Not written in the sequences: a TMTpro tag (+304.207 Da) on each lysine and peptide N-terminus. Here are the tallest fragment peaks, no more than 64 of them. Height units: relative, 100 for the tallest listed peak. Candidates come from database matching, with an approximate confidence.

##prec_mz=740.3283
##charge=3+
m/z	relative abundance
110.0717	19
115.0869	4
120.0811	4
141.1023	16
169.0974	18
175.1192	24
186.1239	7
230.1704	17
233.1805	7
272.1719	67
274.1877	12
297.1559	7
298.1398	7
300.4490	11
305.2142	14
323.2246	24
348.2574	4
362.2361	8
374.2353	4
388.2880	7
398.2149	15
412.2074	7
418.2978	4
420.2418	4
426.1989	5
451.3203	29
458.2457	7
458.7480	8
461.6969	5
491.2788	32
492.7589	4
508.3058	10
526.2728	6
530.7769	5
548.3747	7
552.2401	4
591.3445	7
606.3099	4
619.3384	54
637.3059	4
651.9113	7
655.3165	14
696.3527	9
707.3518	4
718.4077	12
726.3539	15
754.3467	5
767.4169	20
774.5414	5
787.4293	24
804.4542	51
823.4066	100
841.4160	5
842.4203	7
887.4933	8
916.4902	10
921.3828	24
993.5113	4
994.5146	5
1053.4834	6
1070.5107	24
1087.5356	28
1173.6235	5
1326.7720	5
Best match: GEQVS[Phospho]QN[Deamidated]GLPAEQGS[Phospho]PR
Match probability: 90%
Modified residues: phosphorylation on S5, deamidation on N7 and phosphorylation on S15 | Monoisotopic mass: 2217.9629 Da | Backbone bonds with an ion: 7 of 16 | Protein match: Spectrin beta chain, non-erythrocytic 1 (SPTBN1, Q01082) | Protein's organism: Homo sapiens | Neutral mass: 2217.963 Da | Order not fixed by the main ion series: S5-L9, P10-S15
Assignments: 823.4066 is y8-H3PO4, 272.1719 is y2, 619.3384 is b3, 491.2788 is b2, 1087.5356 is b8-H3PO4, 787.4293 is b5-H3PO4, 921.3828 is y8, 175.1192 is y1, 169.0974 is int PA, 141.1023 is int PA-CO, 726.3539 is y7-H3PO4, 398.2149 is y4-H3PO4, 655.3165 is y6-H3PO4, 305.2142 is intact tag, 718.4077 is b4, 362.2361 is b1, 412.2074 is y8-H3PO4(2+), 298.1398 is int PAE, 591.3445 is a3, 526.2728 is y5-H3PO4, 426.1989 is int PAEQ, 994.5146 is y10-H3PO4 isotope, 993.5113 is y10-H3PO4

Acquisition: Sample source (organism): Homo sapiens. Sample conditions: material: left ventricular myocardium. The protease used was trypsin. Acquisition was done on Q Exactive HF-X. These are deconvoluted peaks, so an ion of higher charge, the precursor included, can appear at its 1+ m/z.